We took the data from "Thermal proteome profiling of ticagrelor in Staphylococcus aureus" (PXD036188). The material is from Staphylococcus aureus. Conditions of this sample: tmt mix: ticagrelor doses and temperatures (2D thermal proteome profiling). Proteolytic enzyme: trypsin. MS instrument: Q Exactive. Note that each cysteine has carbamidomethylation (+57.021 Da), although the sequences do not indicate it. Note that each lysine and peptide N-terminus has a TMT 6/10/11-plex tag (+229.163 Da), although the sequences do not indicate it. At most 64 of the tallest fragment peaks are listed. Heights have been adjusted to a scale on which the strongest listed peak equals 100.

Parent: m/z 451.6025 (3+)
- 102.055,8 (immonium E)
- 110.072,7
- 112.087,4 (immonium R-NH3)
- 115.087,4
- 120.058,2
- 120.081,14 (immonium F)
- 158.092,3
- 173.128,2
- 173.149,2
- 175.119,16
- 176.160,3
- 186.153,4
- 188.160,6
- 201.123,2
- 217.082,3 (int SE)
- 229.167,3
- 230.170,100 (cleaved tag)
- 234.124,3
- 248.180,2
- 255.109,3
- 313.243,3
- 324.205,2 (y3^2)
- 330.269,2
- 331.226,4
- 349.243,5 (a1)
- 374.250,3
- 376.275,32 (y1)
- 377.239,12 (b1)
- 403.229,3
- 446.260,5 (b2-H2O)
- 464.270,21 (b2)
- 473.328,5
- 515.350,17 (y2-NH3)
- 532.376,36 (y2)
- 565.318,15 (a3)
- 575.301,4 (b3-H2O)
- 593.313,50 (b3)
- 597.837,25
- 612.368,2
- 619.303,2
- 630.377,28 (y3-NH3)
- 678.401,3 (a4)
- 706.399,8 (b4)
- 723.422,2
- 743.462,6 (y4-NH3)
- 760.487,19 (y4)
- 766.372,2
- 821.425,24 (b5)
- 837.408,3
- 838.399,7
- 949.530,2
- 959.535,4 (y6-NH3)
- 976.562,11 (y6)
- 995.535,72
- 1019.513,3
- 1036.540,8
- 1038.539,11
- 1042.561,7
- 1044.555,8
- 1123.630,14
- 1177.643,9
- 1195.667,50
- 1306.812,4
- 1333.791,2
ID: FSELDRK
Assignment confidence: 99%
Modifications: only the fixed ones; Elemental formula: C55[13C]8H103N13[15N]2O17; Neutral mass: 1351.786 Da